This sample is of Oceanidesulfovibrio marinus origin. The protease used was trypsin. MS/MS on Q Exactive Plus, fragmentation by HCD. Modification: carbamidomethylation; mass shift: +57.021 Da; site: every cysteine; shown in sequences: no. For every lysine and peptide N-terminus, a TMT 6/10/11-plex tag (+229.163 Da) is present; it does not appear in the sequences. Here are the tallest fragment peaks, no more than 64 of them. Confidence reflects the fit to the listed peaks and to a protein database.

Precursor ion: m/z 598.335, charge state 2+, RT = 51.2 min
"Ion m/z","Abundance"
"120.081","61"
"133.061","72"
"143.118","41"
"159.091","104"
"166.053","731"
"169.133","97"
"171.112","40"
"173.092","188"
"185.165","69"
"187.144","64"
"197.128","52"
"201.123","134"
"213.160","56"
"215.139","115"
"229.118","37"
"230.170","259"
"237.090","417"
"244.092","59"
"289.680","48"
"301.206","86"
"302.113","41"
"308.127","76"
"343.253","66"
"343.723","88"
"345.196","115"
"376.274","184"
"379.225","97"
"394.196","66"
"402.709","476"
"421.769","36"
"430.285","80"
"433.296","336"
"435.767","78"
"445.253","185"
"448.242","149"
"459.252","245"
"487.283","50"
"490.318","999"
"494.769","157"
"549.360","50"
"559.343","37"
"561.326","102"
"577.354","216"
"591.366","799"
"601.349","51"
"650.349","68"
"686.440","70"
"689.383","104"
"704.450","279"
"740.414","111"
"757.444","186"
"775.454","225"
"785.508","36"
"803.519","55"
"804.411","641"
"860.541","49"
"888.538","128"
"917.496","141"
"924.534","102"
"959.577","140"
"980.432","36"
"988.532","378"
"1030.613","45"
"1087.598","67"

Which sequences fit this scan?
  LSFPTLAAM[Oxidation], probability 0.99

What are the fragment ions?
y1	166.05
y2	237.09
cleaved tag	230.17
b5	775.45
b3	577.35
y2-CH4SO	173.09
b5-H2O	757.44
b7	959.58
b6	888.54
b2	430.29
y3	308.13
b1	343.25
imm(F)	120.08
a3	549.36
a6	860.54
b8	1030.61
b3-H2O	559.34

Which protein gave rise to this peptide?
Deoxyguanosinetriphosphate triphosphohydrolase (E8L03_12505, A0ABX6NGE6), residues 188 to 196.

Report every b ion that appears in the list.
b1, b2, b3, b5, b6, b7 and b8.